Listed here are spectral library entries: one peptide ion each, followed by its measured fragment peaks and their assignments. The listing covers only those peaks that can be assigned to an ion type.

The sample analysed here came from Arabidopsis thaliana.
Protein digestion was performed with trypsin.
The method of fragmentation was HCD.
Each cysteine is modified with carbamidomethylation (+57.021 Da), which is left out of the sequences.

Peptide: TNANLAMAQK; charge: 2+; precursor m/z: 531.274
1) 129.1019[999] (y1-H2O)
2) 216.0977[713] (b2)
3) 147.1124[533] (y1)
4) 130.0858[313] (y1-NH3)
5) 548.2820[258] (y5)
6) 198.0871[186] (b2-H2O)
7) 269.1254[184] (b3-H2O)
8) 846.4492[153] (y8)
9) 258.1452[152] (y2-NH3)
10) 661.3605[123] (y6)
11) 287.1336[109] (b3)
12) 346.2083[103] (y3)
13) 477.2514[98] (y4)
14) 775.4050[97] (y7)
15) 199.0717[95] (b2-NH3)
How sure: 0.98

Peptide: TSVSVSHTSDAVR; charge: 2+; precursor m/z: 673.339
1) 872.4203[999] (y8)
2) 1058.5210[743] (y10)
3) 785.3849[550] (y7)
4) 357.1772[456] (b4-H2O)
5) 345.2240[391] (y3)
6) 648.3290[389] (y6)
7) 189.0860[295] (b2)
8) 529.7679[290] (y10 2+)
9) 175.1180[275] (y1)
10) 971.4886[260] (y9)
11) 547.2828[237] (y5)
12) 486.2514[186] (y9 2+)
13) 161.0915[125] (a2)
How sure: 0.99

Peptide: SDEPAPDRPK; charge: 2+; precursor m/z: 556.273
1) 612.3460[999] (y5)
2) 780.4361[987] (y7)
3) 203.0660[467] (b2)
4) 129.1019[455] (y1-H2O)
5) 683.3834[354] (y6)
6) 141.1020[238] (int. PA-CO)
7) 169.0966[225] (int. PA)
8) 306.6777[217] (y5 2+)
9) 175.0711[187] (a2)
10) 390.7218[160] (y7 2+)
11) 400.2673[151] (y3)
12) 446.2369[120] (y8-H2O 2+)
13) 332.1093[84] (b3)
14) 245.0765[80] (int. DE)
15) 147.1127[71] (y1)
16) 369.1871[71] (int. PDR)
17) 244.1648[70] (y2)
18) 429.1646[65] (b4)
19) 595.3217[64] (y5-NH3)
20) 209.0925[56] (int. EP-H2O)
21) 227.1036[53] (int. EP)
22) 342.1955[51] (y6 2+)
23) 130.0864[51] (y1-NH3)
24) 515.2988[44] (y4)
25) 213.0853[40] (int. PD)
How sure: 0.99

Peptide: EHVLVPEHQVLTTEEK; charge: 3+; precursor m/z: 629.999
1) 267.1086[999] (b2)
2) 249.0978[981] (b2-H2O)
3) 366.1777[519] (b3)
4) 348.1672[382] (b3-H2O)
5) 655.8335[350] (y11 2+)
6) 819.4449[323] (y7)
7) 720.3771[308] (y6)
8) 213.1593[292] (int. VL)
9) 607.2950[274] (y5)
10) 276.1548[247] (y2)
11) 1310.6549[244] (y11)
12) 258.1443[242] (y2-H2O)
13) 542.7845[237] (y9 2+)
14) 185.1645[230] (int. VL-CO)
15) 461.2503[228] (b4-H2O)
16) 479.2628[227] (b4)
17) 947.5046[227] (y8)
18) 578.3285[223] (b5)
19) 492.2208[204] (int. PEHQ)
20) 591.2902[204] (int. PEHQV)
21) 704.3731[196] (int. PEHQVL)
22) 930.4753[164] (y8-NH3)
23) 1084.5575[134] (y9)
24) 506.2459[133] (y4)
25) 364.1628[132] (int. PEH)
26) 560.3200[124] (b5-H2O)
27) 266.1243[120] (int. HQ)
28) 387.1903[97] (y3-H2O)
29) 929.4871[77] (y8-H2O)
30) 239.1129[75] (a2)
31) 227.1018[72] (int. PE)
32) 237.1331[69] (int. HV)
33) 471.2467[66] (b8 2+)
34) 405.1987[66] (y3)
35) 199.1075[65] (int. PE-CO)
36) 209.1393[64] (int. HV-CO)
37) 871.4487[63] (b15 2+)
How sure: 0.99

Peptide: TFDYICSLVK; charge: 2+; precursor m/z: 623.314
1) 221.1285[999] (a2)
2) 120.0804[261] (imm. F)
3) 997.5063[246] (y8)
4) 606.3300[159] (y5)
5) 136.0754[136] (imm. Y)
6) 719.4154[134] (y6)
7) 361.1545[132] (int. ICS)
8) 364.1516[122] (b3)
9) 882.4738[114] (y7)
10) 249.1235[100] (b2)
11) 147.1126[85] (y1)
12) 343.1440[84] (int. ICS-H2O)
13) 446.2992[75] (y4)
14) 392.1821[75] (int. DYI)
15) 246.1812[60] (y2)
16) 251.1020[56] (int. DY-CO)
17) 279.0982[50] (int. DY)
18) 263.1019[48] (int. FD)
19) 129.1020[45] (y1-H2O)
20) 235.1079[38] (int. FD-CO)
21) 130.0865[35] (y1-NH3)
22) 460.2246[30] (int. CSLV)
23) 248.0712[27] (int. CS)
24) 524.2151[25] (int. YICS)
25) 359.2672[24] (y3)
26) 201.1236[22] (int. SL)
How sure: 0.99